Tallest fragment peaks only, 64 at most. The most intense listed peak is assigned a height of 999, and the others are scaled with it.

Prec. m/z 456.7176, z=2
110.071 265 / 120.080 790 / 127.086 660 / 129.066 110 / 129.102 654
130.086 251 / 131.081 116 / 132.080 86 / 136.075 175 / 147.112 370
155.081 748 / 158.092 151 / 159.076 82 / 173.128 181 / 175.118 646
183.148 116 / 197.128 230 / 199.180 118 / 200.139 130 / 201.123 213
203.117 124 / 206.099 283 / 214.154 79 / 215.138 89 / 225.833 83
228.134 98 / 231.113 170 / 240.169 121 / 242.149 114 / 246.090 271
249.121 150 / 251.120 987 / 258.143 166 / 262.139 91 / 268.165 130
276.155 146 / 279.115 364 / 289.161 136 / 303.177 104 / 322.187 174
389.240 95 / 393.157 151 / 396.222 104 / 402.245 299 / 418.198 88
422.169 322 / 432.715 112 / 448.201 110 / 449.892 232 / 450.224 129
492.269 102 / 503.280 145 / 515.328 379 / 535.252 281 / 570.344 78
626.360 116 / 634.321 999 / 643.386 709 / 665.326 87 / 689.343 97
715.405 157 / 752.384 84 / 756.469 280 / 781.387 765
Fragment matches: y1 at 147.112 | y2 at 276.155 | y3 at 389.240 | y4 at 503.280 | y5 at 634.321 | y6 at 781.387 | b2 at 279.115 | y1-H2O at 129.102 | y1-NH3 at 130.086 | y2-H2O at 258.143 | a2 at 251.120 | precursor-NH3++ at 448.201 | int(FMN) at 393.157 | immonium F at 120.080
Top candidate: MFMNIEK, 99%
Mods: none
Molecular formula: C40H65N9O11S2
Monoisotopic mass: 911.4245 Da
Precursor error: -4.2 ppm
Share of listed intensity explained: 38%
Bonds covered: 6 of 6
Species: Homo sapiens
Observed mass: 911.421 Da
Cleavage: one end was not made by the enzyme
Stretches of unproven order: none

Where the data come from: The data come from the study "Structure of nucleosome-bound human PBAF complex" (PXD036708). The origin of the sample is Homo sapiens. The sample: strain: Expi293F; material: purified recombinant PBAF complex bound to acetylated nucleosome; treatment: DSS cross-linking with ADP-BeF3. Protease: trypsin. Instrument used: Q Exactive. Fragmentation used: HCD.